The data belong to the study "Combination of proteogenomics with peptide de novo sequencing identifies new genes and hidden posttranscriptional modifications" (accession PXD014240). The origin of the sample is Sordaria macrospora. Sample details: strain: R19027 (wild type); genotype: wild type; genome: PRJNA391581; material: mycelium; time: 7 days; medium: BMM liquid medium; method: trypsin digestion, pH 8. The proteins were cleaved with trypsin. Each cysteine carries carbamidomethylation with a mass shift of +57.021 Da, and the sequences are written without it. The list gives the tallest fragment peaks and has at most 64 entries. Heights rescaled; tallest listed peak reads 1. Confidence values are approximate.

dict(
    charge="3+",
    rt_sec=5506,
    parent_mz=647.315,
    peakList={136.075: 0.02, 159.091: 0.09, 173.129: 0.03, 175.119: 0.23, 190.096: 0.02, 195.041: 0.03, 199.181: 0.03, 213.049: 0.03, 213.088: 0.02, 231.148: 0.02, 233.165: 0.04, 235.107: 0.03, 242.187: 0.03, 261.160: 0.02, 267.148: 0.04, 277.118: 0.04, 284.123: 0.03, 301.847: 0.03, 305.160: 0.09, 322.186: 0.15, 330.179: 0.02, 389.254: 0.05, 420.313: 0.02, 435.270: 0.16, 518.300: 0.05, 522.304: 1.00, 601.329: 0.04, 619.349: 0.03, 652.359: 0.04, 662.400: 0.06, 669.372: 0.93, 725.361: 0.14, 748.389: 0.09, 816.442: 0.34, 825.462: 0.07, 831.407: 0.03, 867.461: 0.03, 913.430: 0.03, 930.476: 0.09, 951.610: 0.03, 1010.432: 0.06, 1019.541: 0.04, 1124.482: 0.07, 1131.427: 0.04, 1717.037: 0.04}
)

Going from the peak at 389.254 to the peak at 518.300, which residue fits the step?
The gap comes to 129.046. The residue that fits is glutamate (E), residue mass 129.043.

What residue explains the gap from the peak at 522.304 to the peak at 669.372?
Gap 147.068: phenylalanine (F), residue mass 147.068.

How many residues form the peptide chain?
The peptide has 15 residues.

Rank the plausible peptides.
KLFETEM[+15.9949]DNFFSLFR - 99%

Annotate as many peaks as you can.
y1 175.12
y2 322.19
y3 435.27
y4 522.30
y5 669.37
y6 816.44
y7 930.48
b2 242.19
b3 389.25
b4 518.30
b5 619.35
b6 748.39
b9 1124.48
y2-NH3 305.16
b5-H2O 601.33
int(LF-CO) 233.17
int(FS) 235.11
int(LF) 261.16
int(FE) 277.12

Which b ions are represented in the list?
b2, b3, b4, b5, b6 and b9.